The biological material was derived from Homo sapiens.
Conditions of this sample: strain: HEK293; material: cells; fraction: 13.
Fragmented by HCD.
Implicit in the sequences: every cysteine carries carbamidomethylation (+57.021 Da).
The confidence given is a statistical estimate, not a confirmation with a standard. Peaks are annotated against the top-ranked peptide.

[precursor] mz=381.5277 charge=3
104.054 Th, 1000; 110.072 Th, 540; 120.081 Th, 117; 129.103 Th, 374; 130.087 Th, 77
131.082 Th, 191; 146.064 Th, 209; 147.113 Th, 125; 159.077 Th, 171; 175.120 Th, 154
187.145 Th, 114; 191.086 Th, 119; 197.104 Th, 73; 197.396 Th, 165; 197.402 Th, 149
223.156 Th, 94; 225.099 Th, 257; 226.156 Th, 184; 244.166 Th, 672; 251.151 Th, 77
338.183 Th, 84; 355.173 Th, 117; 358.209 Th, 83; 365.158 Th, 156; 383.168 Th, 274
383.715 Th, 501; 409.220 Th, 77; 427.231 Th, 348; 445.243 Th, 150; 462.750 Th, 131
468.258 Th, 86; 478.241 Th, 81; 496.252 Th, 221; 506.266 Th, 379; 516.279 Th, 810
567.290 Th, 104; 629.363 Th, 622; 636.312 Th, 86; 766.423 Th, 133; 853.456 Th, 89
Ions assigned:
  147.113 y1
  244.166 y2
  358.209 y3
  445.243 y4
  516.279 y5
  629.363 y6
  766.423 y7
  383.715 y7^2
  853.456 y8
  427.231 y8^2
  462.750 y9^2
  506.266 y10^2
  129.103 y1-H2O
  130.087 y1-NH3
  226.156 y2-H2O
  191.086 a2
  131.082 int(SA-CO)
  159.077 int(SA)
  197.104 int(SH-CO)
  223.156 int(HI-CO)
  225.099 int(SH)
  251.151 int(HI)
  338.183 int(SHI)
  383.168 int(SASH)
  409.220 int(ASHI)
  104.054 immonium M
  110.072 immonium H
Sequences that fit:
1) MSASHIASNPK (99%)
Modifications: none | Mass error: +5.5 ppm | Cleavages seen: 10 of 10 | Neutral mass: 1141.561 Da